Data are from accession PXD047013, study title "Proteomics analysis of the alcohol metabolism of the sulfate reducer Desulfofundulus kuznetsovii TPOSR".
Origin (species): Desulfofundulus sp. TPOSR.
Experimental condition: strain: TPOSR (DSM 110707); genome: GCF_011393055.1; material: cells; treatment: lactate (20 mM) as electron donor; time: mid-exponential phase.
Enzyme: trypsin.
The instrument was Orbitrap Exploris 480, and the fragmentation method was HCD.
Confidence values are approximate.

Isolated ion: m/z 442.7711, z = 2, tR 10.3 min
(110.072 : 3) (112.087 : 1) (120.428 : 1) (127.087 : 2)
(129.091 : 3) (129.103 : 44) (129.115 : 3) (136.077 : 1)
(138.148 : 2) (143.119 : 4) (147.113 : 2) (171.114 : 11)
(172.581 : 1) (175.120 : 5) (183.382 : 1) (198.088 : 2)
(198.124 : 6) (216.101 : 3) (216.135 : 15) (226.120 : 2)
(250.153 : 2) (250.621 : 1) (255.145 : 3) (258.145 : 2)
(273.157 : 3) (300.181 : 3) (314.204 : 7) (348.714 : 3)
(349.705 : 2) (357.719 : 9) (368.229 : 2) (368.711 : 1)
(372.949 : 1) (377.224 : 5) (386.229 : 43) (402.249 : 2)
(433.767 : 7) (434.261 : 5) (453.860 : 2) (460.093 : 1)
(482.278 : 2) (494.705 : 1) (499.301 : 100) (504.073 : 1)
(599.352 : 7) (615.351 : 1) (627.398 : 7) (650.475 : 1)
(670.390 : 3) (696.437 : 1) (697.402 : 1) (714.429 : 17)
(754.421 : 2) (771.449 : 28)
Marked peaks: {"y1": 175.12, "y3": 402.25, "y4": 499.30, "y4(2+)": 250.15, "y5": 627.40, "y5(2+)": 314.20, "y6": 714.43, "y6(2+)": 357.72, "y7": 771.45, "y7(2+)": 386.23, "b2": 171.11, "b3": 258.15, "y4-17": 482.28, "y6-17": 697.40, "y6-18(2+)": 348.71, "y7-17": 754.42, "y7-18(2+)": 377.22, "b4-18": 368.23, "a2": 143.12, "prec-18(2+)": 433.77, "prec-17(2+)": 434.26, "internal-SK-18": 198.12, "internal-SK": 216.14, "internal-GSK-18": 255.15, "internal-GSK": 273.16, "immonium R-17": 112.09, "immonium R": 129.12}
Proposed peptide: LGSKPNLR (99%)
Elemental formula: C38H69N13O11
Monoisotopic mass: 883.5240 Da
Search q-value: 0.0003
Neutral mass: 883.528 Da
Order not fixed by the main ion series: N6-L7